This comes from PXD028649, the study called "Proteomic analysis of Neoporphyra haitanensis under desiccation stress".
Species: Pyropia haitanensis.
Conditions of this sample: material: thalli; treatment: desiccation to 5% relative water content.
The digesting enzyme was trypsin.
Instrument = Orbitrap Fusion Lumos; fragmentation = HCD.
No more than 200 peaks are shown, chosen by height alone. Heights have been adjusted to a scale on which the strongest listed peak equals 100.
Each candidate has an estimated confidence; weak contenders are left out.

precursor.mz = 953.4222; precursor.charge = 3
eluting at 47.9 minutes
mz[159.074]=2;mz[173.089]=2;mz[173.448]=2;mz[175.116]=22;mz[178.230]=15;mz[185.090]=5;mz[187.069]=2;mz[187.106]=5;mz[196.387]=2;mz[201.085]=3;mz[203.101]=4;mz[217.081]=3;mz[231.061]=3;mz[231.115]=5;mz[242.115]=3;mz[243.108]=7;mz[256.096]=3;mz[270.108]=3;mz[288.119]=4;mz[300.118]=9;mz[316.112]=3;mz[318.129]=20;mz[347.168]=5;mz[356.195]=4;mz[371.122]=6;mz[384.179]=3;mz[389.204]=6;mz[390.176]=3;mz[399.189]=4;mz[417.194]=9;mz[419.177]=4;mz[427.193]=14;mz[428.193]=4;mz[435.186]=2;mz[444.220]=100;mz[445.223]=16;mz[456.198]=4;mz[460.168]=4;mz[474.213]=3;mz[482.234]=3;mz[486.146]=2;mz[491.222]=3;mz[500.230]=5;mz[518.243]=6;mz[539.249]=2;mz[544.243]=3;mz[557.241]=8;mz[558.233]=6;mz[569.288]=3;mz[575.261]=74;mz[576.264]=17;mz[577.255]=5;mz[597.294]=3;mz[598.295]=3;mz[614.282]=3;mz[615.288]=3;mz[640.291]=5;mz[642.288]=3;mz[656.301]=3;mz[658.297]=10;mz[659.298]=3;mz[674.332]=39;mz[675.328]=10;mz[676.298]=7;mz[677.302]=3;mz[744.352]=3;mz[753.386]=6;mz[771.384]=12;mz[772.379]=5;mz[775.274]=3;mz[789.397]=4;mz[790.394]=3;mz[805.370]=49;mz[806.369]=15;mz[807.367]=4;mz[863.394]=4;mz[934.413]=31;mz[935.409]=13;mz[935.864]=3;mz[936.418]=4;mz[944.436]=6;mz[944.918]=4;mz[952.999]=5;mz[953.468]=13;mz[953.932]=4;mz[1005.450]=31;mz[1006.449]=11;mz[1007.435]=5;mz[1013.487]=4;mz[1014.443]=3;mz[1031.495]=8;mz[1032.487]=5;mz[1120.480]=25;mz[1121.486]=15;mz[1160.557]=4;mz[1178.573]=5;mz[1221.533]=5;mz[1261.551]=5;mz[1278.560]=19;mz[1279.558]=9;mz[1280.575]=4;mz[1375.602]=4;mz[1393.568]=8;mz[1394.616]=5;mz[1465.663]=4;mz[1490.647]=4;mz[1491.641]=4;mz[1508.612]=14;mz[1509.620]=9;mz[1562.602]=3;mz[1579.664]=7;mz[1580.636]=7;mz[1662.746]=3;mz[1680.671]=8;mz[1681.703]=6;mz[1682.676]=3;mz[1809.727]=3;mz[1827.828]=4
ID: TTDVTGTINQFTADDGTDAEMVMPGDR
Reliability: 0.99
PTMs: none | Elemental formula: C116H184N32O48S2 | Calculated monoisotopic mass: 2857.2382 Da | Explained intensity: 76% | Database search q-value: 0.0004 | Precursor neutral mass: 2857.245 Da | Residues whose order the peaks leave open: T7-I8, N9-Q10, V22-M23, G25-D26
Ion assignments: 444.220 (y4) | 575.261 (b6) | 805.370 (y7) | 674.332 (y6) | 934.413 (y8) | 1005.450 (y9) | 1120.480 (y10) | 175.116 (y1) | 318.129 (b3) | 1278.560 (y12) | 576.264 (b6 isotope) | 445.223 (y4 isotope) | 806.369 (y7 isotope) | 1121.486 (y10 isotope) | 427.193 (y4-NH3) | 1508.612 (y14) | 935.409 (y8 isotope) | 771.384 (b8-H2O) | 1006.449 (y9 isotope) | 658.297 (b7-H2O) | 300.118 (b3-H2O) | 1279.558 (y12 isotope) | 1509.620 (y14 isotope) | 417.194 (b4) | 1031.495 (b10) | 1393.568 (y13) | 1680.671 (y16) | 557.241 (y5-H2O) | 1579.664 (y15) | 243.108 (int. NQ) | 558.233 (y5-NH3) | 518.243 (b5) | 389.204 (a4) | 500.230 (b5-H2O) | 1221.533 (y11) | 1178.573 (b11) | 185.090 (b2-H2O) | 231.115 (int. MV) | 347.168 (y3) | 807.367 (y7 2nd isotope) | 936.418 (y8 2nd isotope) | 1160.557 (b11-H2O) | 428.193 (y4-NH3 isotope) | 789.397 (b8) | 1013.487 (b10-H2O) | 399.189 (b4-H2O) | 288.119 (int. TAD) | 203.101 (b2) | 356.195 (int. INQ) | 1465.663 (b14) | 390.176 (int. NQF) | 1809.727 (y17-H2O) | 1562.602 (y15-NH3) | 659.298 (b7-H2O isotope) | 491.222 (int. NQFT) | 217.081 (int. TD) | 790.394 (b8 isotope) | 201.085 (int. AE) | 231.061 (int. DD) | 316.112 (int. DAE) | 270.108 (int. PGD) | 187.069 (int. AD) | 435.186 (int. FTAD)